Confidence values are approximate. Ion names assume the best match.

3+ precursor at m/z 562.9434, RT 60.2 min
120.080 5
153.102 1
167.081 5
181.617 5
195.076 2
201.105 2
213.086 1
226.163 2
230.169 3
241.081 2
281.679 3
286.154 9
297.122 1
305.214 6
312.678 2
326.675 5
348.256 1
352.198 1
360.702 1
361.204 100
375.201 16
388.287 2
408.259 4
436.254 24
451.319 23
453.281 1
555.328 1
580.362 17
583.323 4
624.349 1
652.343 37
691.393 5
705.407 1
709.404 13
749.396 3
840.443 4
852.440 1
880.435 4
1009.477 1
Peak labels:
451.319  y1
226.163  y1++
580.362  y2
709.404  y3
840.443  y4
436.254  b1
583.323  b2
281.679  y2-H2O++
691.393  y3-H2O
652.343  b3-H3PO4
749.396  b4-H3PO4
880.435  b5-H3PO4
1009.477  b6-H3PO4
408.259  a1
555.328  a2
120.080  imm. F
305.214  cleaved tag
Best candidate: [TMTpro]-MFS[Phospho]PMEEK[TMTpro]
P(correct): 99%
Also possible: none close
PTMs: a TMTpro tag on the N-terminus, phosphorylation on S3 and a TMTpro tag on K8
Calculated monoisotopic mass: 1685.8055 Da
Mass error: +1.7 ppm
Bond coverage: 6 of 7
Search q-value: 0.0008
Taxon: Homo sapiens
Precursor neutral mass: 1685.808 Da

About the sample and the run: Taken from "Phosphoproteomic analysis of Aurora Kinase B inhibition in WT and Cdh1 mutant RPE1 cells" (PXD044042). Source organism: Homo sapiens. Recorded for this sample: strain: RPE1; material: cells; tmt mix: wild type and Cdh1 mutant, barasertib and untreated. Protein digestion was performed with trypsin. Fragmentation: HCD; instrument: Orbitrap Eclipse.